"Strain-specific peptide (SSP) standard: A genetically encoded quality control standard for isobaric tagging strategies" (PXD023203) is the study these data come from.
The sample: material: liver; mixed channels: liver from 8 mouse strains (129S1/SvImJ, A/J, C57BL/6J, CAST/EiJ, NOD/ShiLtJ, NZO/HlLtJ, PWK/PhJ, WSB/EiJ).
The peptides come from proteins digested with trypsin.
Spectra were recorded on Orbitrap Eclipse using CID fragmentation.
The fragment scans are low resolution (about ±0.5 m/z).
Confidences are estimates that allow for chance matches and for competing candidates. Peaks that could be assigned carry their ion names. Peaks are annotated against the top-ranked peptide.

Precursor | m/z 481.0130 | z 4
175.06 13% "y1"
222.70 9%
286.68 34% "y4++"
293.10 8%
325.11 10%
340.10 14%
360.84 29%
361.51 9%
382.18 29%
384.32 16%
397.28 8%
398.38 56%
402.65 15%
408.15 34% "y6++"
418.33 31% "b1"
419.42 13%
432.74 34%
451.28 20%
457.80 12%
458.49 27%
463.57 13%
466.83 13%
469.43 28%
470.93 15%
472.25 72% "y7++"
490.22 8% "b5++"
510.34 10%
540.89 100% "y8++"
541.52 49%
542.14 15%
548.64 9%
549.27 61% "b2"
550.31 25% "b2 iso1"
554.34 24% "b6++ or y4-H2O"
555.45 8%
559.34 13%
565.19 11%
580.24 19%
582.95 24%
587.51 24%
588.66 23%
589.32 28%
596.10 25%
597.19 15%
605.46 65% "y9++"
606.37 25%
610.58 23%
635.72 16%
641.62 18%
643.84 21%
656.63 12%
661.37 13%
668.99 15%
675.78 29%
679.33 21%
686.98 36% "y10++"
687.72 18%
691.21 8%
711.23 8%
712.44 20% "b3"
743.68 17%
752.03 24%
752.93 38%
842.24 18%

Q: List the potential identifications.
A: [TMTpro]-LMYEHELEQLRR, 99%

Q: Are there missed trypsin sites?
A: After R11; 1 in total.